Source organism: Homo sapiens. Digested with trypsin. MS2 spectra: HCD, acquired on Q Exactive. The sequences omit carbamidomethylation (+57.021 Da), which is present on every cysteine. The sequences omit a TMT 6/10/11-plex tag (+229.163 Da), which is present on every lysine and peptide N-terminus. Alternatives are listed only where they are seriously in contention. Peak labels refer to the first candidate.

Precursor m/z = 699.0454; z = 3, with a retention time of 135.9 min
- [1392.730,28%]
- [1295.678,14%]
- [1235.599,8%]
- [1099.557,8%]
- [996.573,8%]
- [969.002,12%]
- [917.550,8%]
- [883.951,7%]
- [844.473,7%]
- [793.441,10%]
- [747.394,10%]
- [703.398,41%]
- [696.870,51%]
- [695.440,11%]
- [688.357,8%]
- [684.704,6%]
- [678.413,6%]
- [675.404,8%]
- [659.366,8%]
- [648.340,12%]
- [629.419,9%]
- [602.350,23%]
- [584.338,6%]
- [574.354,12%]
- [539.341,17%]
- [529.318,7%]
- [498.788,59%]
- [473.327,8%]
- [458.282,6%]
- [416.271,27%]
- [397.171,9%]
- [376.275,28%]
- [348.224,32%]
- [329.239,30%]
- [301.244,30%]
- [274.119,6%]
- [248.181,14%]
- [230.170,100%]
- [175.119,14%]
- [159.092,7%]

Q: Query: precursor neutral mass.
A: Subtract 1.00728 from the m/z and multiply the result by 3: 2094.114 Da.

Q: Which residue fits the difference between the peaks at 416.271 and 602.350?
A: The gap equals 186.079 and corresponds to tryptophan (W), which has a residue mass of 186.079.

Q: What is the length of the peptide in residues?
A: 14 amino acid residues.

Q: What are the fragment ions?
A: 376.275: y1+ | 539.341: y2+ | 695.440: y3+ | 348.224: y3++ | 996.573: y6+ | 498.788: y6++ | 1295.678: y9+ | 648.340: y9++ | 1392.730: y10+ | 696.870: y10++ | 747.394: y11++ | 883.951: y13++ | 329.239: b1+ | 416.271: b2+ | 602.350: b3+ | 703.398: b4+ | 1099.557: b8+ | 678.413: y3-NH3+ | 793.441: y4-NH3+ | 688.357: y10-NH3++ | 584.338: b3-H2O+ | 301.244: a1+ | 574.354: a3+ | 675.404: a4+ | 274.119: internal SW | 397.171: internal PPSD | 159.092: immonium W | 230.170: cleaved tag

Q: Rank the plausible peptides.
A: VSWTPPSDSVDRYK, 99%